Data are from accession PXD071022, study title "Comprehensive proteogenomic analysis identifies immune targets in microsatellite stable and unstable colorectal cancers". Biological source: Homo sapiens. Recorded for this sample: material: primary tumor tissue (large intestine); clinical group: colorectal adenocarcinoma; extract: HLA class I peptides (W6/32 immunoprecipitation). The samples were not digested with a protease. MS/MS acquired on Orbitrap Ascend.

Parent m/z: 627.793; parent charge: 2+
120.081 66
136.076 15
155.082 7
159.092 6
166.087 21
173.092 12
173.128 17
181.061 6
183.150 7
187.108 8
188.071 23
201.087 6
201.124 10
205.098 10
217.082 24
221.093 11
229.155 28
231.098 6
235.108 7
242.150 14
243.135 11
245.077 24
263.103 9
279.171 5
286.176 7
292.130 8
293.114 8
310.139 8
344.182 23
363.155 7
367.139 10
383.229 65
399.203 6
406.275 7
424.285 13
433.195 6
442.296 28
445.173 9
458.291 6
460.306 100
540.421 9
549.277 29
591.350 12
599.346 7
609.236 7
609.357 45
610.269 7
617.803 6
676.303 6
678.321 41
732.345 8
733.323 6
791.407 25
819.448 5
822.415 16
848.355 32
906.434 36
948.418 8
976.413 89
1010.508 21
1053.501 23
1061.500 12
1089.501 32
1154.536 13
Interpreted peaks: 166.087 -> y1, 279.171 -> y2, 1010.508 -> y8, 245.077 -> b2, 676.303 -> b5, 733.323 -> b6, 848.355 -> b7, 976.413 -> b8, 1089.501 -> b9, 217.082 -> a2, 948.418 -> a8, 1061.500 -> a9, 120.081 -> immonium F
Suggested sequence: DEFQRGDQLF - 99%
Modifications: none
Molecular formula: C55H79N15O19
Calculated monoisotopic mass: 1253.5677 Da
Explained intensity: 30%
Cleavages seen: 6 of 9
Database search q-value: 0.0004
Organism: Homo sapiens
Precursor neutral mass: 1253.571 Da
Stretches of unproven order: D1-E2, F3-R5